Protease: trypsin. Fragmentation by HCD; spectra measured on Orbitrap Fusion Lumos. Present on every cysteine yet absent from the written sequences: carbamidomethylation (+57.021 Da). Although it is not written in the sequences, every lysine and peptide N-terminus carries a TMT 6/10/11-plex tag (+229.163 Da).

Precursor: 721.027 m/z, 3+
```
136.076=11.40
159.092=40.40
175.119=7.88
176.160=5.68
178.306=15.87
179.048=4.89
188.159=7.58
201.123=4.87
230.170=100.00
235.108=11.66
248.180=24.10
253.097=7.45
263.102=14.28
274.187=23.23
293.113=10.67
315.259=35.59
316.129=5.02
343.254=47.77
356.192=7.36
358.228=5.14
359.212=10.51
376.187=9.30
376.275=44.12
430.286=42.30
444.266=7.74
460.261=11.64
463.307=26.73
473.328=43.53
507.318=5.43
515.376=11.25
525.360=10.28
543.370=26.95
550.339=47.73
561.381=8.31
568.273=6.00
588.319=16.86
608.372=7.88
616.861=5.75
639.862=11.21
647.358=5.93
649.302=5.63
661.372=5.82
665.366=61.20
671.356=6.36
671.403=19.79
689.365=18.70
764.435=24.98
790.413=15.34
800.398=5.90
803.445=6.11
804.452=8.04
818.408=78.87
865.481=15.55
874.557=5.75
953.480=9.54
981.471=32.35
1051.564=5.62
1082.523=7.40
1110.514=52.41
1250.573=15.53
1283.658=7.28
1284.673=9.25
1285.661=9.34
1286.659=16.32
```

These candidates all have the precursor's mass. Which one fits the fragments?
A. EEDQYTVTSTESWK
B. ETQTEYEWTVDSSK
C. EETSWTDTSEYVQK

Choose B, ETQTEYEWTVDSSK. Matched b and y fragment ions: 2 for A, 14 for B and 2 for C.

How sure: 99%
Fragment ions: intact tag (230.17); b5 (818.41); y4 (665.37); b7 (1110.51); y3 (550.34); y1 (376.28); W immonium (159.09); b6 (981.47); y2 (463.31); y5 (764.44); b4 (689.37); b3 (588.32); y6 (865.48); a5 (790.41); b2 (460.26); Y immonium (136.08); int(EY) (293.11); b1 (359.21); a6 (953.48); a7 (1082.52); b4-H2O (671.36); y4-H2O (647.36); b5-H2O (800.40); a4 (661.37); y7 (1051.56); int(EW) (316.13); int(TV) (201.12)